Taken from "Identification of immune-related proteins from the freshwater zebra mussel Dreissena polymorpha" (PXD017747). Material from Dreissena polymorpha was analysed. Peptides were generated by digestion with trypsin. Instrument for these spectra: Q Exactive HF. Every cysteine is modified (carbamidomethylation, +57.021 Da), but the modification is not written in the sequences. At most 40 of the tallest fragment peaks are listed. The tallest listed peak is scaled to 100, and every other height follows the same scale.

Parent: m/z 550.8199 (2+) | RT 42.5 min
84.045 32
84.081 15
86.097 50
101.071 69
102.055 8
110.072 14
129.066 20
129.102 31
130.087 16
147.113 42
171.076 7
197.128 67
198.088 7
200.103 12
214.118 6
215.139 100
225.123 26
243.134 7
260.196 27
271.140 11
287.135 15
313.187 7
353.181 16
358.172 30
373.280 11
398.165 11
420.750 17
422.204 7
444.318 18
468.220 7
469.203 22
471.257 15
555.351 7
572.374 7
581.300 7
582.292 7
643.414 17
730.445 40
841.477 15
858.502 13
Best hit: EIQSAQAIIK (0.99)
Formula: C48H85N13O16; Explained intensity: 77%; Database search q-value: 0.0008; From protein: Alpha-macroglobulin receptor-binding domain-containing protein (DPMN_092859, A0A9D4L2A4); Protein's organism: Dreissena polymorpha
Fragment annotation:
m/z 84.045: imm E-H2O
m/z 84.081: imm K-NH3
m/z 86.097: imm L/I
m/z 101.071: imm Q
m/z 102.055: a(1)
m/z 129.102: y(1)-H2O
m/z 130.087: y(1)-NH3
m/z 147.113: y(1)
m/z 200.103: internal AQ
m/z 215.139: a(2)
m/z 225.123: b(2)-H2O
m/z 243.134: b(2)
m/z 260.196: y(2)
m/z 271.140: internal AQA
m/z 287.135: internal QSA
m/z 313.187: internal QAI
m/z 353.181: b(3)-H2O
m/z 358.172: internal SAQA
m/z 373.280: y(3)
m/z 420.750: y(8)-H2O++
m/z 444.318: y(4)
m/z 555.351: y(5)-NH3
m/z 572.374: y(5)
m/z 643.414: y(6)
m/z 730.445: y(7)
m/z 841.477: y(8)-NH3
m/z 858.502: y(8)